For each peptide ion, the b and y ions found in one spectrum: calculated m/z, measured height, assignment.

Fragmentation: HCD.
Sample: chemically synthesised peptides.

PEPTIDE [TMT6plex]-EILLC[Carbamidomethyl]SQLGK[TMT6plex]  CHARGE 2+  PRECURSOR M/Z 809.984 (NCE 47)
359.213	999	b1
376.276	100	y1
433.297	180	y2
472.297	539	b2
546.381	70	y3
585.381	390	b3
674.440	20	y4
698.465	120	b4
761.472	30	y5
858.496	40	b5
921.503	20	y6
945.528	20	b6

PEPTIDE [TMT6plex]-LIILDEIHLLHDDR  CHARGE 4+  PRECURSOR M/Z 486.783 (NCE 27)
175.119	60	y1
271.620	20	y4^2+
290.146	180	y2
302.491	10	y7^3+
340.186	30	y8^3+
343.254	130	b1
383.200	20	y9^3+
384.704	20	y6^2+
405.173	50	y3
421.542	80	y10^3+
453.233	260	y7^2+
456.338	889	b2
459.237	120	y11^3+
509.775	170	y8^2+
542.232	100	y4
552.329	10	b12^3+
569.422	889	b3
574.296	210	y9^2+
588.863	20	b8^2+
631.810	999	y10^2+
645.405	20	b9^2+
655.316	130	y5
682.506	50	b4
688.352	649	y11^2+
701.947	20	b10^2+
744.894	40	y12^2+
768.400	90	y6
797.533	60	b5
905.459	60	y7
926.576	30	b6

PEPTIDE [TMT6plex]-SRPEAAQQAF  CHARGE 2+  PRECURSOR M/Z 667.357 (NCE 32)
166.086	100	y1
237.123	60	y2
365.182	20	y3
385.722	20	b5^2+
421.240	40	b6^2+
473.303	40	b2
485.269	230	b7^2+
549.299	999	b8^2+
584.817	729	b9^2+
699.399	30	b4
770.436	20	b5
841.473	60	b6
861.410	10	y8
969.531	150	b7
1097.590	60	b8
1168.627	20	b9

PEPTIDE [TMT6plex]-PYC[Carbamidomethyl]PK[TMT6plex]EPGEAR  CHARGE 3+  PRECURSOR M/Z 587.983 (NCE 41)
175.119	669	y1
246.156	999	y2
327.223	20	b1
375.199	30	y3
432.220	30	y4
490.286	240	b2
508.290	10	y7^2+
529.273	899	y5
552.817	200	b5^2+
556.817	190	y8^2+
617.339	390	b6^2+
636.832	150	y9^2+
650.317	270	b3
658.315	80	y6
665.865	30	b7^2+
694.376	130	b8^2+
718.364	80	y10^2+
758.897	260	b9^2+
794.416	140	b10^2+
1015.573	30	y7
1112.626	200	y8
1272.657	60	y9
1435.720	70	y10

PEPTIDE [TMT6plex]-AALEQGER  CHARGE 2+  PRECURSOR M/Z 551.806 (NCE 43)
175.119	999	y1
301.207	370	b1
361.183	70	y3
372.244	659	b2
485.328	709	b3
489.242	480	y4
614.371	649	b4
618.284	80	y5
731.368	90	y6
742.430	170	b5
799.451	170	b6
802.405	230	y7
928.494	180	b7

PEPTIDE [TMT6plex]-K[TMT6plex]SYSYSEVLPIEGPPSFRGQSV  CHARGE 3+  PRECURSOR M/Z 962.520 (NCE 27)
462.781	10	b4^2+
487.756	80	y9^2+
544.313	20	b5^2+
546.299	10	y5
587.829	30	b6^2+
652.350	350	b7^2+
685.857	300	y13^2+
693.368	10	y6
701.885	799	b8^2+
742.399	70	y14^2+
758.427	999	b9^2+
806.953	40	b10^2+
863.495	50	b11^2+
877.453	20	y8
928.016	80	b12^2+
974.505	100	y9
1031.527	150	y10
1160.569	70	y11
1273.654	20	y12
1303.693	20	b7
1370.706	250	y13
1402.762	40	b8
1483.790	20	y14
1515.846	70	b9